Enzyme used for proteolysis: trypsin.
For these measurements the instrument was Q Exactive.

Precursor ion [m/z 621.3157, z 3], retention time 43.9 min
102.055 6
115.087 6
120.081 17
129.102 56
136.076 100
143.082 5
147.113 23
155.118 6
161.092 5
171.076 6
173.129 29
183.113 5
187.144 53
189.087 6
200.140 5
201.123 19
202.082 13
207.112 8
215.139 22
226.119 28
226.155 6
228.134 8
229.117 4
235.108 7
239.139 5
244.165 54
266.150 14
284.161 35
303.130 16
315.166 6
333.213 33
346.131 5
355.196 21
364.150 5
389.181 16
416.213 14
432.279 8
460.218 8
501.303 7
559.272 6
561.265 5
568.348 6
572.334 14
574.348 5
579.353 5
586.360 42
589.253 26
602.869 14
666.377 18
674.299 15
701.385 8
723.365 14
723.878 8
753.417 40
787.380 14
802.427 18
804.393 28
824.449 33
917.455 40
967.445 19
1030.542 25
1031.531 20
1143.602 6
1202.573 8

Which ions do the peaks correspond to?
147.11 y1 +K | 333.21 y3 +SV | 432.28 y4 +V | 579.35 y5 +F | 666.38 y6 +S | 753.42 y7 +S | 824.45 y8 +A | 804.39 b7 | 967.45 b8 +Y | 129.10 y1-H2O | 364.15 int(YAE) | 389.18 int(PQY) | 460.22 int(PQYA) | 102.06 immonium E | 120.08 immonium F | 136.08 immonium Y

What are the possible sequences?
1. SKPQYAEYAASSFVSVK [very strong]

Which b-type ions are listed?
b7 and b8.